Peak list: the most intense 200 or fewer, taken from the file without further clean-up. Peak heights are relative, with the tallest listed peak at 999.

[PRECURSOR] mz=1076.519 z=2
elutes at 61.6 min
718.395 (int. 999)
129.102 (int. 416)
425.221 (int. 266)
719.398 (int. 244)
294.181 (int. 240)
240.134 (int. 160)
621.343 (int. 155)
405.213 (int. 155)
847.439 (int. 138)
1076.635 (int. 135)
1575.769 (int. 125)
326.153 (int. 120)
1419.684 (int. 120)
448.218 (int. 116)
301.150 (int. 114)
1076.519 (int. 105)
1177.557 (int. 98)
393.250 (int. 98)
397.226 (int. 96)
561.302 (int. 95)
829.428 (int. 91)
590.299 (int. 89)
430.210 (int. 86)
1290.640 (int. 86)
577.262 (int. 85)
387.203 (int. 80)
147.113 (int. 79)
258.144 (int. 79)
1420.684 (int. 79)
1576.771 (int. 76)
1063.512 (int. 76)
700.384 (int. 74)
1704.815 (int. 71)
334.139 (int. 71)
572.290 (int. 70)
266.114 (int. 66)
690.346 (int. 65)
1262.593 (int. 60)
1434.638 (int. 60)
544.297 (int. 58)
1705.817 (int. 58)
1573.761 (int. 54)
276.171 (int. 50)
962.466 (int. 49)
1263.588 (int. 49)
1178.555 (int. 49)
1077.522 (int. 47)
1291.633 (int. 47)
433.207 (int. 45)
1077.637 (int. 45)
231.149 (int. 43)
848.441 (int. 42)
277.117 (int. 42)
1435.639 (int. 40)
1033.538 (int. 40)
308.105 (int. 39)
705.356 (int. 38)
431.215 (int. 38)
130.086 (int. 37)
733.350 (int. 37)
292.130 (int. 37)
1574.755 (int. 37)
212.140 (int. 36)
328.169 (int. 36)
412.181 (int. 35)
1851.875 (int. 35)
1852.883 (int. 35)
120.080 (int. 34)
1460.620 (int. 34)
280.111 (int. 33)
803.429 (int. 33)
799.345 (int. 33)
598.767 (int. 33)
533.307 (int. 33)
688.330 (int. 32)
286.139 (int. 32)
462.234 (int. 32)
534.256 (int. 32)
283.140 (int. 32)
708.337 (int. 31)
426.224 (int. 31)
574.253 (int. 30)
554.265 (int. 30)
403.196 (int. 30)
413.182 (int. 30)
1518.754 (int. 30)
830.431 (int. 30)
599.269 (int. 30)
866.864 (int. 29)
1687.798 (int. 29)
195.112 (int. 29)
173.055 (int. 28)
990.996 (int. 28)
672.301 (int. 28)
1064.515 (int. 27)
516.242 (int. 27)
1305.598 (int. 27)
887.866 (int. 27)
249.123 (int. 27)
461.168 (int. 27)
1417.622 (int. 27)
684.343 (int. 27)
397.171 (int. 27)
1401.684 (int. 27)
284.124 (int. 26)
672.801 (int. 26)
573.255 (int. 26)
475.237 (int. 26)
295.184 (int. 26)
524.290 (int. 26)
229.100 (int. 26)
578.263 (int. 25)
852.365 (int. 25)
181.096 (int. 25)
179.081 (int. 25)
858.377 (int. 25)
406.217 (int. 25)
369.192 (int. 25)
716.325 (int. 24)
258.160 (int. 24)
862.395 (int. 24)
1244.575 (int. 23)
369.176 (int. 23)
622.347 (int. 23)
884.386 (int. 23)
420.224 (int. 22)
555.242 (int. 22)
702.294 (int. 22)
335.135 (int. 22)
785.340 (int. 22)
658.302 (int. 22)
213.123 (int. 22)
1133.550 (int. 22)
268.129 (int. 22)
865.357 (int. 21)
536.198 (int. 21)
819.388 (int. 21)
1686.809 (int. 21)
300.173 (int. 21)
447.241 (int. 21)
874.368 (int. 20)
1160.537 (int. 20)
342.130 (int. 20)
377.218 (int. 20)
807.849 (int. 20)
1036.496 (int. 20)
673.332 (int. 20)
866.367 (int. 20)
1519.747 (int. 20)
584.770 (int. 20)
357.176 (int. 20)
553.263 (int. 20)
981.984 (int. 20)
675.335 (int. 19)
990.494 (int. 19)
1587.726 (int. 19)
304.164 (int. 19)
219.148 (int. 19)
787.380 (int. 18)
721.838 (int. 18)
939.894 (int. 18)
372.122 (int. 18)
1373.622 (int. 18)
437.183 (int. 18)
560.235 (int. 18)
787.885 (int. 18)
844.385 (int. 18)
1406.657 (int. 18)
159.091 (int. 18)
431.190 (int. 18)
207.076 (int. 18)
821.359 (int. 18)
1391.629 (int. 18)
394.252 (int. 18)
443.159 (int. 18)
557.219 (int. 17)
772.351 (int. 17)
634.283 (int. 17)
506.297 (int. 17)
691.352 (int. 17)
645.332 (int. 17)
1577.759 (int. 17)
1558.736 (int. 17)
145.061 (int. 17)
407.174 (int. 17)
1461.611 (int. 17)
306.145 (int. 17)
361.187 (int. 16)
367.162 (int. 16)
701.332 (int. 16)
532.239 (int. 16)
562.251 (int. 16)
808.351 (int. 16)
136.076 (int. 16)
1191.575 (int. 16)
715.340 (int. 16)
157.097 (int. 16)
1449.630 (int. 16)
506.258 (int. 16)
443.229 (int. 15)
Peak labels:
- 147.11: y1 +K
- 294.18: y2 +F
- 393.25: y3 +V
- 524.29: y4 +M
- 621.34: y5 +P
- 718.40: y6 +P
- 847.44: y7 +E
- 962.47: y8 +D
- 1063.51: y9 +T
- 1177.56: y10 +N
- 1290.64: y11 +L
- 1419.68: y12 +E
- 1518.75: y13 +V
- 1575.77: y14 +G
- 1704.82: y15 +E
- 1851.88: y16 +F
- 990.49: y17++ +K
- 173.06: b1 +[Carbamyl]-E
- 301.15: b2 +K
- 448.22: b3 +F
- 577.26: b4 +E
- 634.28: b5 +G
- 733.35: b6 +V
- 862.40: b7 +E
- 1305.60: b11
- 1434.64: b12 +E
- 129.10: y1-H2O
- 130.09: y1-NH3
- 276.17: y2-H2O
- 829.43: y7-H2O
- 1160.54: y10-NH3
- 1401.68: y12-H2O
- 1558.74: y14-NH3
- 1686.81: y15-H2O
- 1687.80: y15-NH3
- 981.98: y17-NH3++
- 283.14: b2-H2O
- 284.12: b2-NH3
- 430.21: b3-H2O
- 431.19: b3-NH3
- 560.24: b4-NH3
- 715.34: b6-H2O
- 716.33: b6-NH3
- 844.39: b7-H2O
- 1417.62: b12-NH3
- 145.06: a1
- 420.22: a3
- 705.36: a6
- 1076.52: precursor++
- 157.10: int(GV)
- 195.11: int(PP)
- 229.10: int(PM)
- 249.12: int(FE-CO)
- 268.13: int(EGV-H2O)
- 277.12: int(FE)
- 286.14: int(EGV)
- 326.15: int(PPM)
- 328.17: int(PMV)
- 334.14: int(FEG)
- 342.13: int(DEP)
- 357.18: int(ELN)
- 387.20: int(KFE-H2O)
- 405.21: int(KFE)
- 425.22: int(PPMV)
- 433.21: int(FEGV)
- 462.23: int(KFEG)
- 475.24: int(PMVF)
- 572.29: int(PPMVF)
- 120.08: immonium F
- 295.18: y2 13C
- 394.25: y3 13C
- 406.22: int(KFE) 13C
- 426.22: int(PPMV) 13C
- 431.22: b3-H2O 13C
- 578.26: b4 13C
- 622.35: y5 13C
- 719.40: y6 13C
- 830.43: y7-H2O 13C
- 848.44: y7 13C
- 991.00: y17++ 13C
- 1064.52: y9 13C
- 1178.56: y10 13C
- 1291.63: y11 13C
- 1420.68: y12 13C
- 1435.64: b12 13C
- 1519.75: y13 13C
- 1576.77: y14 13C
- 1705.82: y15 13C
- 1852.88: y16 13C
Best candidate: [Carbamyl]-EKFEGVELNTDEPPMVFK (prob. 99%)
Modified residues: carbamylation on the N-terminus
Protein: Ubiquitin carboxyl-terminal hydrolase 14 (USP14, P54578)
Organism: Homo sapiens
Observed mass: 2151.023 Da

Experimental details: organism=Homo sapiens. Conditions of this sample: clinical group: histologically normal; time: adult; material: CD4+ T cells; extract: basic reversed-phase peptide fractionation; method: basic reversed-phase fractionation, LTQ Orbitrap Elite; fraction: 03. Peptides were generated by digestion with trypsin. The spectra were recorded with HCD fragmentation.